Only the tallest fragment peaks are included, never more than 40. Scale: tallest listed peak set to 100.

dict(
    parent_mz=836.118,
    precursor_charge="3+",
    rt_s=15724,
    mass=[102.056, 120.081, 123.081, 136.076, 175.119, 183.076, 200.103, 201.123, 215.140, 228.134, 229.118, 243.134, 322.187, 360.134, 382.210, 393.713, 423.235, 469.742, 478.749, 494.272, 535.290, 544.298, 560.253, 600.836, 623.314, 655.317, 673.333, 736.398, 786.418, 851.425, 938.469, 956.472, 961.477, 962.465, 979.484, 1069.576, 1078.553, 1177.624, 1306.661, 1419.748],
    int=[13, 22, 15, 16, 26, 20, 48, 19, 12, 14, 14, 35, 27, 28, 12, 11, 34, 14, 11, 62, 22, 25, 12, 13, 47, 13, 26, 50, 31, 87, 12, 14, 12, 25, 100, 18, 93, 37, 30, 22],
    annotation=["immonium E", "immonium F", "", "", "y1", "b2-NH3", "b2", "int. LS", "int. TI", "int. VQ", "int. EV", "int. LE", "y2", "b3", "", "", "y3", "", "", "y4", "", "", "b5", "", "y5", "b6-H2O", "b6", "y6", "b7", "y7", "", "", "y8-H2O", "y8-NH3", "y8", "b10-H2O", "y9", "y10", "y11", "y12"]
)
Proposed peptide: AQC[Carbamidomethyl]LSLISTILEVVQDLEATFR, 99%
Elemental formula: C110H184N28O36S | Neutral mass: 2505.332 Da

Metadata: Sample origin: Homo sapiens. Recorded for this sample: material: cell line; strain: SNU119. Digestion of the proteins employed trypsin. The fragments were produced by HCD.